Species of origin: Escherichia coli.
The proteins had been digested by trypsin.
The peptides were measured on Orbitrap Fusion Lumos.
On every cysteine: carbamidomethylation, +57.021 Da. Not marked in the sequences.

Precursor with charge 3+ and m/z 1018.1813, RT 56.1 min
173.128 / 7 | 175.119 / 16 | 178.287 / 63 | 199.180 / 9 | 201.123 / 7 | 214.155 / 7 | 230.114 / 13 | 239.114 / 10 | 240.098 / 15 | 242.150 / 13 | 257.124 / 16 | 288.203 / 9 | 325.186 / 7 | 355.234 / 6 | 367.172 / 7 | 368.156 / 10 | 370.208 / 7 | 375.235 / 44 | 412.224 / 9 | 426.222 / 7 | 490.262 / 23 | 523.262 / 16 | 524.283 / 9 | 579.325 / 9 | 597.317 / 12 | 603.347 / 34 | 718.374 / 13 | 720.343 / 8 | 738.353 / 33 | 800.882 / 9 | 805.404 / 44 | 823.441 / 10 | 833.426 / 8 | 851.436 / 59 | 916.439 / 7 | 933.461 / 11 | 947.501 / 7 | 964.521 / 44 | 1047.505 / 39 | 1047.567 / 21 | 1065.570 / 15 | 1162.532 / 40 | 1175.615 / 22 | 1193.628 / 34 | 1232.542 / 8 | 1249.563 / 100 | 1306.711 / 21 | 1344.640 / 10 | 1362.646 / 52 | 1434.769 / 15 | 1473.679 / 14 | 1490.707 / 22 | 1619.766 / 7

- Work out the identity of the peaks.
  175.119 y1 +R
288.203 y2 +L
375.235 y3 +S
490.262 y4 +D
603.347 y5 +I
718.374 y6 +D
805.404 y7 +S
933.461 y8 +Q
1047.505 y9 +N
1162.532 y10 +D
1249.563 y11 +S
1362.646 y12 +L
1490.707 y13 +Q
201.123 b2 +IS
523.262 b5 +NAH
738.353 b7 +SQ
851.436 b8 +L
426.222 b8^2
964.521 b9 +L
1065.570 b10 +T
1193.628 b11 +Q
597.317 b11^2
1306.711 b12 +L
1434.769 b13 +Q
916.439 y8-17
1232.542 y11-17
1344.640 y12-18
1473.679 y13-17
800.882 y14-18^2
720.343 b7-18
833.426 b8-18
947.501 b9-17
1047.567 b10-18
524.283 b10-18^2
1175.615 b11-18
173.128 a2
823.441 a8
214.155 int QL-28
230.114 int TQ
242.150 int QL
257.124 int QQ
355.234 int QLL
370.208 int QLQ

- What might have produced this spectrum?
  ISNAHSQLLTQLQQQLSDNQSDIDSLR
Posterior probability: 0.99